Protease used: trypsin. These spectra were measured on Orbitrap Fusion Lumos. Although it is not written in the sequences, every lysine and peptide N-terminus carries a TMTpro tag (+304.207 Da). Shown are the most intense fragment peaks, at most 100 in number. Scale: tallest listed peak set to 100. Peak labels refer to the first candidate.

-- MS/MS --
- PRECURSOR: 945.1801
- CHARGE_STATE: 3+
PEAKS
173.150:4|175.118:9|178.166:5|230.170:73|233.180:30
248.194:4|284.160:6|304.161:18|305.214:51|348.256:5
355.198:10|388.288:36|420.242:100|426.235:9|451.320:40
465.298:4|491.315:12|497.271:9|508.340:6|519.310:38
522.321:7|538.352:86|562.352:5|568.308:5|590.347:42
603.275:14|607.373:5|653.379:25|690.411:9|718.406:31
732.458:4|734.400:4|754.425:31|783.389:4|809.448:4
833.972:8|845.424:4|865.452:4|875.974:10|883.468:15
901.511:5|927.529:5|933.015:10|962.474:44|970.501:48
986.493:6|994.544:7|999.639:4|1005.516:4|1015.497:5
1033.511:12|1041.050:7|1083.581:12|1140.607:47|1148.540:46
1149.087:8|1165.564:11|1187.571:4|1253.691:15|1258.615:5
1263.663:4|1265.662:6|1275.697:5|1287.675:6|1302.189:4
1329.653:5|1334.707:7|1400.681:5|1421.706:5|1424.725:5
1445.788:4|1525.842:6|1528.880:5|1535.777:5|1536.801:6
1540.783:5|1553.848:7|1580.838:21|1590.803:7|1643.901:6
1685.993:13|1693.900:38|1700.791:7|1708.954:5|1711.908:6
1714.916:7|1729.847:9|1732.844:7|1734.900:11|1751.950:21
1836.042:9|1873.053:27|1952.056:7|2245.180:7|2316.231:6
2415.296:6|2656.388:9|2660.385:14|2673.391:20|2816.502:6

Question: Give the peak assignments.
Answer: 451.320: y1+, 538.352: y2+, 653.379: y3+, 754.425: y4+, 883.468: y5+, 970.501: y6+, 1083.581: y7+, 1140.607: y8+, 1253.691: y9+, 1685.993: y10+, 420.242: b1+, 519.310: b2+, 590.347: b3+, 718.406: b4+, 962.474: b6+, 1033.511: b7+, 1148.540: b8+, 1580.838: b9+, 875.974: b11++, 865.452: y5-H2O+, 927.529: y12-H2O++, 1015.497: b7-H2O+, 491.315: a2+, 562.352: a3+, 690.411: a4+, 1005.516: a7+, 732.458: internal ADKL, 734.400: internal DADK, 305.214: intact tag

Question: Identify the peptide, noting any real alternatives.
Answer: DVAQEDADKLGLSETDSK (99%)

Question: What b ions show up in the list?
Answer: b1, b2, b3, b4, b6, b7, b8, b9 and b11.